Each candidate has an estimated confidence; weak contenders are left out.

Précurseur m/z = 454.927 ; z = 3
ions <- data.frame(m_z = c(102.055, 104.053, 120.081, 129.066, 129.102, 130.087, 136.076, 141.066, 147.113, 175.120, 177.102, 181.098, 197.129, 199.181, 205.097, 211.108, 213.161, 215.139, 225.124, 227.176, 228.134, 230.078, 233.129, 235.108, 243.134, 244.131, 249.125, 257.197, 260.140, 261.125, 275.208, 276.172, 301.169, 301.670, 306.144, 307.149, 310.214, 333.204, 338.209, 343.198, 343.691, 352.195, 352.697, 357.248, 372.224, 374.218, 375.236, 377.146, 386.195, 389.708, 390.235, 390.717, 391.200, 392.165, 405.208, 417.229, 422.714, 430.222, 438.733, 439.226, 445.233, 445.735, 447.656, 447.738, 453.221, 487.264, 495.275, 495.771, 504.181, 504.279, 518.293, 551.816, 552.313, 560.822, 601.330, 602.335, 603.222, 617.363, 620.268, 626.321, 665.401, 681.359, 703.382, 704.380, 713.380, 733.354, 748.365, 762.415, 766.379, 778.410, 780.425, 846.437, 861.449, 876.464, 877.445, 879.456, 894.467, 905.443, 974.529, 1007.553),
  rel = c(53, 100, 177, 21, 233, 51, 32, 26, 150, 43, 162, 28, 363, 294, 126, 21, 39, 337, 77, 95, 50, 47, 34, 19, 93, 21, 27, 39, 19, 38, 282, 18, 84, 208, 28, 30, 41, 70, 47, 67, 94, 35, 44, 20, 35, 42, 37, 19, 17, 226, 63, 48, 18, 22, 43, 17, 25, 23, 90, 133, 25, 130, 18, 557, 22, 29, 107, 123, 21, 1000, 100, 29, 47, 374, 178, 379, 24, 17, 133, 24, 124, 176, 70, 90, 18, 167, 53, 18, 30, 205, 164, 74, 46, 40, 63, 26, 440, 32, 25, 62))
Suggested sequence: ELIINDFKDKK [0.99]
Formula: C62H103N15O19; Matched intensity: 57%; Cleavages seen: 9 of 10; Organism: Cellulophaga lytica; Residues the ladder does not order: F7-K8
What each peak is: 102.06 -> a1, 120.08 -> immonium F, 129.10 -> y1-H2O, 130.09 -> y1-NH3, 147.11 -> y1, 199.18 -> int LI-CO, 215.14 -> a2, 225.12 -> b2-H2O, 227.18 -> int LI, 228.13 -> int IN, 230.08 -> int ND, 243.13 -> b2, 244.13 -> int KD, 257.20 -> y2-H2O, 275.21 -> y2, 276.17 -> int FK, 333.20 -> y5^2+, 338.21 -> b3-H2O, 372.22 -> y3-H2O, 374.22 -> y9^3+, 377.15 -> int NDF, 390.24 -> y3, 390.72 -> y6^2+, 391.20 -> int DFK, 438.73 -> y7-H2O^2+, 439.23 -> y7-NH3^2+, 447.74 -> y7^2+, 495.28 -> y8-H2O^2+, 495.77 -> y8-NH3^2+, 504.28 -> y8^2+, 551.82 -> y9-H2O^2+, 552.31 -> y9-NH3^2+, 560.82 -> y9^2+, 617.36 -> y10^2+, 665.40 -> y5, 762.42 -> y6-H2O, 780.43 -> y6, 876.46 -> y7-H2O, 877.45 -> y7-NH3, 894.47 -> y7, 1007.55 -> y8

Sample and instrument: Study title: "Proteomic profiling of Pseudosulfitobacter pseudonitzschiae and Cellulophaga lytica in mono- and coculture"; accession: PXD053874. Species in the dataset: Cellulophaga lytica and Pseudosulfitobacter pseudonitzschiae. Conditions of this sample: material: cells from agar colonies; medium: RMAR agar (1.2% agar). Proteins were subjected to digestion with trypsin. Fragment spectra were generated by HCD and measured on Orbitrap Exploris 480.